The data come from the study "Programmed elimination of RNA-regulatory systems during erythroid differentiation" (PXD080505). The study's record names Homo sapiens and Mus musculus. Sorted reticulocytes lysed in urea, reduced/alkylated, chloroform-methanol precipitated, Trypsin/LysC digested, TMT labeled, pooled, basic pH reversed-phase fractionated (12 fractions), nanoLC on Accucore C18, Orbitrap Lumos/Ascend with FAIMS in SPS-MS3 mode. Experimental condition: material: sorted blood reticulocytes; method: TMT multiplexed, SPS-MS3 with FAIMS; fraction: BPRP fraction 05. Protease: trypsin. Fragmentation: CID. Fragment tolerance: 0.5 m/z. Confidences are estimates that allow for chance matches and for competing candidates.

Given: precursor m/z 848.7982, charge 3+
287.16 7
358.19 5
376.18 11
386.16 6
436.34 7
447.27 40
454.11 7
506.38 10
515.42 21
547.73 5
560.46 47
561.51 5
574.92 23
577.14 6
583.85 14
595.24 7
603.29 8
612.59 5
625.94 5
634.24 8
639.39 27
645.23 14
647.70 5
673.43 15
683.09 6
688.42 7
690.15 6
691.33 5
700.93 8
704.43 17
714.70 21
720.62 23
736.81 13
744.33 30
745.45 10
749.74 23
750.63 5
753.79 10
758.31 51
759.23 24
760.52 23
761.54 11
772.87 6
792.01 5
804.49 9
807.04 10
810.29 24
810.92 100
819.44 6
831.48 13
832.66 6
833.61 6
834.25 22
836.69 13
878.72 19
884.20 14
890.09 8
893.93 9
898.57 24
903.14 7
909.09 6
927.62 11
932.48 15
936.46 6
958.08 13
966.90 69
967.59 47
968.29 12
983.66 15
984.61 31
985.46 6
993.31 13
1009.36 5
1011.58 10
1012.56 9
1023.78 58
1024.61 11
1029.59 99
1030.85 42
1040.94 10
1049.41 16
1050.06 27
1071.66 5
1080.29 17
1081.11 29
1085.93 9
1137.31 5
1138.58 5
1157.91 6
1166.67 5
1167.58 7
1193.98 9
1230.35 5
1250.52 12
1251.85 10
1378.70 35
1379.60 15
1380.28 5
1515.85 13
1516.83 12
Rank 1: DGNVLLHEMQIQHPTASLIAK[TMT6plex]
How sure: 50%
Next best: DGNVLLHEMQIQHPTASIIAK[TMT6plex] - 50%
The sequence fits with Ile and with Leu.
Precursor neutral mass: 2543.373 Da
Peaks accounted for (top candidate): y1 at 376.18 | y2 at 447.27 | y3 at 560.46 | y4 at 673.43 | y5 at 760.52 | y6 at 831.48 | y7 at 932.48 | y8 at 1029.59 | y8²⁺ at 515.42 | y9 at 1166.67 | y9²⁺ at 583.85 | y11²⁺ at 704.43 | y13²⁺ at 834.25 | y14²⁺ at 898.57 | y15²⁺ at 966.90 | y15³⁺ at 645.23 | y16²⁺ at 1023.78 | y17²⁺ at 1080.29 | y17³⁺ at 720.62 | y18³⁺ at 753.79 | y20³⁺ at 810.92 | b3 at 287.16 | b4 at 386.16 | b9 at 1009.36 | b11 at 1250.52 | b11²⁺ at 625.94 | b12 at 1378.70 | b12²⁺ at 690.15 | b13 at 1515.85 | b13²⁺ at 758.31 | b14²⁺ at 807.04 | b17²⁺ at 936.46 | b18²⁺ at 993.31 | b19²⁺ at 1049.41 | y8-H2O at 1011.58 | b6-NH3 at 595.24 | b17-H2O²⁺ at 927.62 | y3 iso1 at 561.51 | y5 iso1 at 761.54 | y6 iso1 at 832.66 | b12 iso1 at 1379.60 | b13 iso1 at 1516.83